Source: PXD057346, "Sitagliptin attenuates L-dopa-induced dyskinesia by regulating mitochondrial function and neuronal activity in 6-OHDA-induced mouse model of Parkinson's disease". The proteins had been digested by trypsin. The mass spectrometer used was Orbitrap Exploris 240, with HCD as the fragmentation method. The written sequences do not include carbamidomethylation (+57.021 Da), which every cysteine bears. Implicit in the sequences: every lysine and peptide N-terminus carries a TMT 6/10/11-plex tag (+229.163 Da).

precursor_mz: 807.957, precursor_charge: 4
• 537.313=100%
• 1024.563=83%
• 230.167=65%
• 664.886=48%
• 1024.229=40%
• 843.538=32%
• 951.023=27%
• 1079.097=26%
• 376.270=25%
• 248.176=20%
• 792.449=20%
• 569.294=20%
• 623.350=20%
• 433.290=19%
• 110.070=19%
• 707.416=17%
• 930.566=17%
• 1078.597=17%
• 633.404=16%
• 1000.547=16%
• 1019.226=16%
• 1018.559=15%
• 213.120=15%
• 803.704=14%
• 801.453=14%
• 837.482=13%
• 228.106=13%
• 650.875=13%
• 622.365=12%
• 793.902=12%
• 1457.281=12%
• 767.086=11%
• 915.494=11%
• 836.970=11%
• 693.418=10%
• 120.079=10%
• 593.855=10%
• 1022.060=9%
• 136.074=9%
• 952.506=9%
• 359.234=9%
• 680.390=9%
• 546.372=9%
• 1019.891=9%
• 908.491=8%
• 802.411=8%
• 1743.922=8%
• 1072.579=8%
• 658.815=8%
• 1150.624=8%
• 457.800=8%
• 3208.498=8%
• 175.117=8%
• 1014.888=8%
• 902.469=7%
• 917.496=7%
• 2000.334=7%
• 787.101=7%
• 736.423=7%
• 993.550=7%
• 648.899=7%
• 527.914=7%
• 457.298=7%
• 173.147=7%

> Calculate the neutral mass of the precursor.
It is 3227.799 Da, since (m/z − 1.00728) × 4 gives that value.

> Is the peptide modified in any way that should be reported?
No, none to report.

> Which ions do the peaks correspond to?
376.270 y1 +K, 433.290 y2 +G, 546.372 y3 +L, 633.404 y4 +S, 843.538 y6 +PL, 930.566 y7 +S, 664.886 y10++ +NQR, 908.491 y15++, 993.550 y17++ +GL, 1022.060 y18++ +G, 1078.597 y19++ +I, 537.313 b7++, 593.855 b8++ +I, 622.365 b9++ +G, 650.875 b10++ +G, 707.416 b11++ +L, 801.453 b13++ +TS, 836.970 b14++ +A, 951.023 b16++ +LD, 767.086 b19+++ +NQR, 792.449 b13-H2O++, 803.704 p-NH3++++, 230.167 tag ion, 1079.097 y19++ 13C

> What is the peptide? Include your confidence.
1) GGSLKGDIGGLTSALDNQRSPLSLGK (99%)

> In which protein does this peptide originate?
Voltage-dependent R-type calcium channel subunit alpha-1E (Cacna1e, Q61290), residues 854 to 879.